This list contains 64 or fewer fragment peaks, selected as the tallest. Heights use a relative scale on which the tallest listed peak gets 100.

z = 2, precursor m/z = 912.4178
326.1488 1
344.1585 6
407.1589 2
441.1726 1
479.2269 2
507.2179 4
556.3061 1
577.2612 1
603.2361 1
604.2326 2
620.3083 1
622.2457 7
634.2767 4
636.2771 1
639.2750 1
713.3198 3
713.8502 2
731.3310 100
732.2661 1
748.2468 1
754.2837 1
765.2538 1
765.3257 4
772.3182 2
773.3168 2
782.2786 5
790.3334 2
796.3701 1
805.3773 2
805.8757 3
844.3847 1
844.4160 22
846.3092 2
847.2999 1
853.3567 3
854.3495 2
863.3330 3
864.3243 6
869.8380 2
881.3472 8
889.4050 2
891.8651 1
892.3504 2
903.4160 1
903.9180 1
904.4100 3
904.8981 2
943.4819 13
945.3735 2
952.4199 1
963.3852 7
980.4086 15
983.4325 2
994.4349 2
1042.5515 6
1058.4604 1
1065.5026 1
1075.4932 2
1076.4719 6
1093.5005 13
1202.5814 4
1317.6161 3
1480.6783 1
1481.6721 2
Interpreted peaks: y6 (577.2612), y7 +G (634.2767), y8 +P (731.3310), y9 +I (844.4160), y10 +V (943.4819), y11 +V (1042.5515), y12 +C[Carbamidomethyl] (1202.5814), y13 +D (1317.6161), y14 +Y (1480.6783), b3 +NTQ (344.1585), b4 +Y (507.2179), b5 +D (622.2457), b6 +C[Carbamidomethyl] (782.2786), b7 +V (881.3472), b8 +V (980.4086), b9 +I (1093.5005), y8-H2O (713.3198), b3-H2O (326.1488), b5-H2O (604.2326), b6-NH3 (765.2538), b7-H2O (863.3330), b7-NH3 (864.3243), b8-NH3 (963.3852), b9-H2O (1075.4932), b9-NH3 (1076.4719), a4 (479.2269), a6 (754.2837), a8 (952.4199), a9 (1065.5026), precursor-H2O(2+) (903.4160), int QYD (407.1589), int PGGND (441.1726), precursor-H2O(2+) M+1 (903.9180), y14 M+1 (1481.6721)
Top hit: NTQYDC[Carbamidomethyl]VVIPGGNDGSK
Estimated confidence: fair
Alternative assignments: TNQYDC[Carbamidomethyl]VVIPGGNDGSK - speculative
More than one peptide fits the precursor and some of the fragments.
Observed mass: 1822.821 Da

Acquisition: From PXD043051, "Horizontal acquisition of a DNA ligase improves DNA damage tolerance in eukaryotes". Species: Adineta vaga. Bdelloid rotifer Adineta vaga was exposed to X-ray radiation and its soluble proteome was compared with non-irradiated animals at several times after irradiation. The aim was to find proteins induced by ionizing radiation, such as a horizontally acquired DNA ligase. Experimental condition: material: whole animal soluble protein extract. Proteins were subjected to digestion with trypsin. The instrument was timsTOF Pro.